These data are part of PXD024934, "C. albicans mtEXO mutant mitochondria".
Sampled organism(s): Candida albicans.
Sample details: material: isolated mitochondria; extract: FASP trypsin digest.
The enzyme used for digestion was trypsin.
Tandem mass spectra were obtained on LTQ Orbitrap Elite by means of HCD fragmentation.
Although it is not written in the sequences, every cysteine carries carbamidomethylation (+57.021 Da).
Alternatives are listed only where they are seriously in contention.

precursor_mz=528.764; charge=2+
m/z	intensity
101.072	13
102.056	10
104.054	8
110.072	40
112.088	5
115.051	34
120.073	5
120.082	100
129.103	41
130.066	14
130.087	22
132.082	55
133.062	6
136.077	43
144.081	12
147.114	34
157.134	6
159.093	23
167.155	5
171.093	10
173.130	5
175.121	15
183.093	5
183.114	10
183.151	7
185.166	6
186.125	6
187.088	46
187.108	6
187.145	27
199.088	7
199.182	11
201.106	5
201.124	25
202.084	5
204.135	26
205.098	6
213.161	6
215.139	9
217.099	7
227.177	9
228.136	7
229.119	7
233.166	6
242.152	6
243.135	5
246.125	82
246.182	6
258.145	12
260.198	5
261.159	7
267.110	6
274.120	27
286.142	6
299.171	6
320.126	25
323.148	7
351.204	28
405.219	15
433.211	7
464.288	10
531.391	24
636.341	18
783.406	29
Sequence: SWFGDIFGK, very strong, 99%
Modified residues: none
Calculated mass: 1055.5076 Da
Intensity explained: 45%
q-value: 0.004
Taxon: Candida albicans
Measured neutral mass: 1055.513 Da
Fragment ions:
immonium F	120.082
a2	246.125
y1-H2O	129.103
y1	147.114
y7	783.406
y3	351.204
b2	274.120
y2	204.135
int. FGD	320.126
immonium W	159.093
y1-NH3	130.087
y6	636.341
y4	464.288
int. FGDI	433.211
y2-H2O	186.125
int. GDI	286.142
y2-NH3	187.108